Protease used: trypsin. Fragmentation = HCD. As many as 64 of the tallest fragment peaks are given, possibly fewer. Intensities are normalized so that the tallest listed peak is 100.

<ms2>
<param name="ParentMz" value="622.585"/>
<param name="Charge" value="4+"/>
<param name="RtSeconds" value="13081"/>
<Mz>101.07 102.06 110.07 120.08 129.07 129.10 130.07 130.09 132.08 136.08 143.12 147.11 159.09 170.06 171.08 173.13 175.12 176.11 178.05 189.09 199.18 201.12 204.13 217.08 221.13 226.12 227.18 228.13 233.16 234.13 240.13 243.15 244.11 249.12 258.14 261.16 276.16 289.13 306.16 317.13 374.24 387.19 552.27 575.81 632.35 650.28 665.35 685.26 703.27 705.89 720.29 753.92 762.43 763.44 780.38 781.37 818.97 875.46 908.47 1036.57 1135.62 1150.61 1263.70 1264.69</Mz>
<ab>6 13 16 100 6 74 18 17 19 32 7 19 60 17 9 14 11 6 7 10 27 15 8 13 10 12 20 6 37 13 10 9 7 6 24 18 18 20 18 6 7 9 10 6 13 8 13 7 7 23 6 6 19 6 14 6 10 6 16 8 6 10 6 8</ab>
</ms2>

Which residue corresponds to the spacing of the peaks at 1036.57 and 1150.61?
Measured gap 114.04 versus residue mass 114.04: a match to asparagine (N).

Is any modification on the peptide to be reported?
No, nothing to report.

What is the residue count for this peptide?
20 residues.

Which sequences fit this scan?
1. WFTDTSIILFLNKKDLFEEK (99%)

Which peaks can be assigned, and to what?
{"y1": 147.11, "y2": 276.16, "y4": 552.27, "y5": 665.35, "y6": 780.38, "y7": 908.47, "y8": 1036.57, "y9": 1150.61, "y9^2": 575.81, "y10": 1263.70, "y10^2": 632.35, "y11^2": 705.89, "y12^2": 762.43, "y13^2": 818.97, "y1-H2O": 129.10, "y1-NH3": 130.09, "y2-H2O": 258.14, "y3-H2O": 387.19, "y12-NH3^2": 753.92, "b6-H2O": 720.29, "a2": 306.16, "internal TS-H2O": 171.08, "internal SI-CO": 173.13, "internal TS": 189.09, "internal II-CO": 199.18, "internal SI": 201.12, "internal TD": 217.08, "internal FT-CO": 221.13, "internal II": 227.18, "internal LN": 228.13, "internal LF-CO": 233.16, "internal NK": 243.15, "internal FT": 249.12, "internal LF": 261.16, "internal ILF": 374.24, "immonium E": 102.06, "immonium F": 120.08, "immonium W": 159.09, "y10 isotope": 1264.69}

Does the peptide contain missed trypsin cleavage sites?
Cleavage was missed after K13 and K14, for a total of 2.

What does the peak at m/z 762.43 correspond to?
At m/z 762.43: y12^2, corresponding to the last 12 residues (LFLNKKDLFEEK), charge 2+.

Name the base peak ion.
m/z 120.08 is labelled immonium F, which refers to the immonium ion of phenylalanine.